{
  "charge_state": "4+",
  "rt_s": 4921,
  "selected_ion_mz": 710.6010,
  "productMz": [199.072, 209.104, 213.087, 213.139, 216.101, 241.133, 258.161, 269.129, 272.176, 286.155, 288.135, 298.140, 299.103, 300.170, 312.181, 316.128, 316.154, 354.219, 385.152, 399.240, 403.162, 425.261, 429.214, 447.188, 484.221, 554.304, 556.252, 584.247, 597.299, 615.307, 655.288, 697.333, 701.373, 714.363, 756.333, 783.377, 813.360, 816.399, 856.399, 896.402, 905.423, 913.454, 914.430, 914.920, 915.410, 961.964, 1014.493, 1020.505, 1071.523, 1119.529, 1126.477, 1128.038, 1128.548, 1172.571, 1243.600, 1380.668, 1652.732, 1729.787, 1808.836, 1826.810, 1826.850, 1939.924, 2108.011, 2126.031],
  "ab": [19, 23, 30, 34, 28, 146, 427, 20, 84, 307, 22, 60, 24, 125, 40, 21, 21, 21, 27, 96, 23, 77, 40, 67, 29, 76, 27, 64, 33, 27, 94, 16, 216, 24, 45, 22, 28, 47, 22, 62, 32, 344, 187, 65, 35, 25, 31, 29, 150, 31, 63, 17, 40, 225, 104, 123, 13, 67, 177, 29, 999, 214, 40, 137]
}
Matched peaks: 209.104 is HA internal | 213.087 is PD internal | 258.161 is a2 | 272.176 is LW-28 internal | 286.155 is b2 | 288.135 is WE-28 internal | 300.170 is LW internal | 312.181 is y2 | 316.128 is WE internal | 385.152 is WES-18 internal | 399.240 is b3 | 403.162 is WES internal | 425.261 is y3 | 429.214 is LWE internal | 447.188 is PGYE internal | 554.304 is y4 | 584.247 is PGYEH internal | 655.288 is PGYEHA internal | 701.373 is y5 | 714.363 is b5 | 783.377 is b6-18 | 816.399 is y6 | 856.399 is y15-18^2+ | 905.423 is y16-17^2+ | 913.454 is y7 | 961.964 is y17-17^2+ | 1014.493 is y8 | 1071.523 is y9 | 1119.529 is y20-17^2+ | 1128.038 is y20^2+ | 1128.548 is y20^2+ isotope | 1172.571 is y10 | 1243.600 is y11 | 1380.668 is y12 | 1729.787 is y15 | 1808.836 is y16-18 | 1826.850 is y16 | 1939.924 is y17 | 2108.011 is y19-18 | 2126.031 is y19
Top candidate: WVLWESVLPGYEHATGTPDFEIHR (prob. 0.99)
Calculated mass: 2838.3766 Da
Explained intensity: 82%
Bonds covered: 18 of 23
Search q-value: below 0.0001
Protein: CobW/HypB/UreG nucleotide-binding domain-containing protein (SMACR_00878, A0A8S8ZRJ2)
Location: 289-312
Species: Sordaria macrospora

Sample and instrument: The sample is from Sordaria macrospora. Sample details: strain: R19027 (wild type); genotype: wild type; genome: PRJNA391581; material: mycelium; time: 7 days; medium: BMM liquid medium; method: trypsin digestion, pH 8. Protease used: trypsin.